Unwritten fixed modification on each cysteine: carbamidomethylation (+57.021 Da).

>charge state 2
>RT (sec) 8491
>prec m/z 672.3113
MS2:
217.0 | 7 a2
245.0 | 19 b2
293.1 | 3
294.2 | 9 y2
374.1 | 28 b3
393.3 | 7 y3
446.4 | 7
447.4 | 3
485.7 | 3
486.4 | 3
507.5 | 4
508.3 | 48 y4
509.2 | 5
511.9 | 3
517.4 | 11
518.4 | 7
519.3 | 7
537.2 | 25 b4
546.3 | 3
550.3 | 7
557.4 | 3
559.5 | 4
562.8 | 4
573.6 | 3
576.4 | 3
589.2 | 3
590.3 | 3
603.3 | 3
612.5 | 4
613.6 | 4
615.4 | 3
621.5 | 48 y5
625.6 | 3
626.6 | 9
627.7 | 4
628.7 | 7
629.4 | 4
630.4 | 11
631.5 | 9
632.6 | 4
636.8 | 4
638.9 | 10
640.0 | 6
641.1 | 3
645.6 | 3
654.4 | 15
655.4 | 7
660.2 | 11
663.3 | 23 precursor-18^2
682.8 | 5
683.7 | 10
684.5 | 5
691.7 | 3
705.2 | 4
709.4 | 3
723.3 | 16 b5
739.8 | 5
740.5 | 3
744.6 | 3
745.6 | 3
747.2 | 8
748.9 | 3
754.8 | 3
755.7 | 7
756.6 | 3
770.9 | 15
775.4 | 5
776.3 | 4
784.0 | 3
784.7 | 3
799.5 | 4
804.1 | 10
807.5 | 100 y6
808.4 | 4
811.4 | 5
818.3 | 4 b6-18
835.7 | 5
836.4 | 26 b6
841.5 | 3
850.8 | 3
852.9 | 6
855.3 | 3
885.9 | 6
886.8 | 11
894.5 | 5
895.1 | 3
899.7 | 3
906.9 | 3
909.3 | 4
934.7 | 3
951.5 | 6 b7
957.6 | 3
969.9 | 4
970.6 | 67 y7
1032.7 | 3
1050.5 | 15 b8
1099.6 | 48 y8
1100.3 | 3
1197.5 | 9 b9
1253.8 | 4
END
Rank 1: DEEYWLDVFK
ID confidence: almost certain, 99%
Mods: none; Precursor error: -0.1 ppm; Explained intensity: 56%; Bond coverage: 8 of 9; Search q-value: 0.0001; From protein: Surfactin synthase subunit 2 (srfAB, Q04747); Protein positions: 1230-1239; Observed mass: 1342.608 Da

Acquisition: Source organism: Bacillus subtilis subsp. subtilis str. 168. The sample: strain: 168 trp+; material: cells; extract: trypsin digest; method: LTQ Orbitrap Elite, CID. The protease here was trypsin. Fragmentation was done with CID. Fragment m/z values are accurate only to about 0.5.